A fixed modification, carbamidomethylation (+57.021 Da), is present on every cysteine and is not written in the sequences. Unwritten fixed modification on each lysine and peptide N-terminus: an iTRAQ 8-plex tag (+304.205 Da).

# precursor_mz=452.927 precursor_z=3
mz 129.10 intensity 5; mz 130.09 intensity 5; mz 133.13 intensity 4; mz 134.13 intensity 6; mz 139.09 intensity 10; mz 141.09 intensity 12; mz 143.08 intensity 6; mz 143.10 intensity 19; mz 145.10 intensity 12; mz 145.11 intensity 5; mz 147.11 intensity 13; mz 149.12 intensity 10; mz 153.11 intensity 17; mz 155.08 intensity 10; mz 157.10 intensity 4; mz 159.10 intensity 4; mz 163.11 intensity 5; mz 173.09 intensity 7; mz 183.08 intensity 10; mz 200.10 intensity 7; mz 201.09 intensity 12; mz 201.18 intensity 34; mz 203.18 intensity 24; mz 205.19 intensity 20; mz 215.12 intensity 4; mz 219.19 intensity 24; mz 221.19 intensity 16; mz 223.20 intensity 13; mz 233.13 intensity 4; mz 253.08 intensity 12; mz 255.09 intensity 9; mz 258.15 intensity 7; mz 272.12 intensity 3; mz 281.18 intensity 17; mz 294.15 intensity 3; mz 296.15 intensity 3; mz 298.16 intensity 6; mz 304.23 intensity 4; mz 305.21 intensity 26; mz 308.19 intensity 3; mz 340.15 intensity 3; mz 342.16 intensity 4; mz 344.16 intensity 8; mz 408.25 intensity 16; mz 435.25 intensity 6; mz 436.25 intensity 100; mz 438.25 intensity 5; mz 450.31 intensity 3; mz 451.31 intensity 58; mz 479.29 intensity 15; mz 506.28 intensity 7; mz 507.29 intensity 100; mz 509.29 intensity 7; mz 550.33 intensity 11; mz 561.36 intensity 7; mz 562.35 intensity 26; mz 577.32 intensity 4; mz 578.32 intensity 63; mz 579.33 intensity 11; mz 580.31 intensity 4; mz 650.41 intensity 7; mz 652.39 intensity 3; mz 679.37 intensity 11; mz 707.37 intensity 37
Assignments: b2 (507.29), b1 (436.25), b3 (578.32), y1 (451.31), b4 (707.37), whole tag (305.21), y2-17 (562.35), a1 (408.25), a2 (479.29), a3 (550.33), a4 (679.37), y3 (650.41), int. AQ (200.10), y2-18 (561.36)
Possible sequences:
1. MAAEAQK - fairly high, 90%
Chemical formula: C44[13C]14H101N15[15N]2O17S | Calculated mass: 1355.7692 Da | Measured neutral mass: 1355.759 Da

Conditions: Sample species: Sus scrofa domesticus. Sample details: run type: fraction series; strain: Duroc x Landrace x Large White crossbred; material: longissimus dorsi skeletal muscle; multiplexed diets: control (1.31% lysine), lysine deficiency (0.83% lysine), lysine rescue, pooled reference; fraction: 8. Protease used: trypsin. Acquired on Orbitrap Fusion with HCD.